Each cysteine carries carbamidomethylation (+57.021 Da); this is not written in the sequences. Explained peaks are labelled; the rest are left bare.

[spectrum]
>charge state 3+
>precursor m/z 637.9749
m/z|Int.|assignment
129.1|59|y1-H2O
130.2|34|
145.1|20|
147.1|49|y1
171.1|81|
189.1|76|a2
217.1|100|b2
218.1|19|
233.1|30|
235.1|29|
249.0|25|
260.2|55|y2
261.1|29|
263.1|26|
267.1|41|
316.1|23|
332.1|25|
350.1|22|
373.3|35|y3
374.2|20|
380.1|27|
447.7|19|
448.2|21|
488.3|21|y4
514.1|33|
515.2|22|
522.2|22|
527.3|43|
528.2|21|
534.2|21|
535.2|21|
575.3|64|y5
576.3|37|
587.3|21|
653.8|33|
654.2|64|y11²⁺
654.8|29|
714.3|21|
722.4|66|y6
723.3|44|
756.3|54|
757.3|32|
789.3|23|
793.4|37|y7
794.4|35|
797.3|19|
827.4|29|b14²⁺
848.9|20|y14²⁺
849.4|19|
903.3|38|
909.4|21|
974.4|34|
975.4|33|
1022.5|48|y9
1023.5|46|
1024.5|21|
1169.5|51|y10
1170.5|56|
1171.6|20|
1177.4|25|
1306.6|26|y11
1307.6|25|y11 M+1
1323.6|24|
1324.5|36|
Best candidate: TDFLEHFNDAFSDLLK (confidence 99%)
Mods: none
Formula: C88H126N20O28
Theoretical neutral mass: 1910.9050 Da
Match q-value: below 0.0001
Protein match: AlgX/AlgJ SGNH hydrolase-like domain-containing protein (Tery_1675, Q114X8)
Protein positions: 232-247
Protein's organism: Trichodesmium erythraeum
Precursor neutral mass: 1910.903 Da
Residues whose order the peaks leave open: T1-D2, F3-E5, N8-D9

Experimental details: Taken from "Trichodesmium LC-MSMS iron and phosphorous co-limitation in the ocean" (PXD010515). The sample was sourced from Trichodesmium erythraeum IMS101. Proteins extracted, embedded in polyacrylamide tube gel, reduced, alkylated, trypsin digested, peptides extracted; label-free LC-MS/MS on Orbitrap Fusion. The sample: strain: IMS101. Digestion protease: trypsin. Data acquired on Orbitrap Fusion. The fragment scans are low resolution (about ±0.5 m/z).